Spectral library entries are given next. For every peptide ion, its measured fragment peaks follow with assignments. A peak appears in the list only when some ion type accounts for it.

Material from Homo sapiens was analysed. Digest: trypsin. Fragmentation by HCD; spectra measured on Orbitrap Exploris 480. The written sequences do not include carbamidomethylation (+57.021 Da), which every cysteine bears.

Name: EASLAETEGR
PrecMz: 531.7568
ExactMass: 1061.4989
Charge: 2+
peaks:
  173.0923: 341  # a_2
  173.1295: 262  # internal SL-CO
  175.1183: 58  # y_1
  183.0772: 173  # b_2-H2O
  201.0874: 262  # b_2
  201.1239: 63  # internal SL
  232.1404: 147  # y_2
  254.1509: 66  # internal ASL-H2O
  270.1093: 200  # b_3-H2O
  272.1613: 54  # internal ASL
  288.1196: 154  # b_3
  361.1830: 88  # y_3
  383.1938: 140  # b_4-H2O
  462.2335: 287  # y_4
  573.2697: 57  # y_5-H2O
  591.2750: 587  # y_5
  662.3101: 999  # y_6
  775.3979: 164  # y_7
  862.4225: 329  # y_8
Est. probability: 99%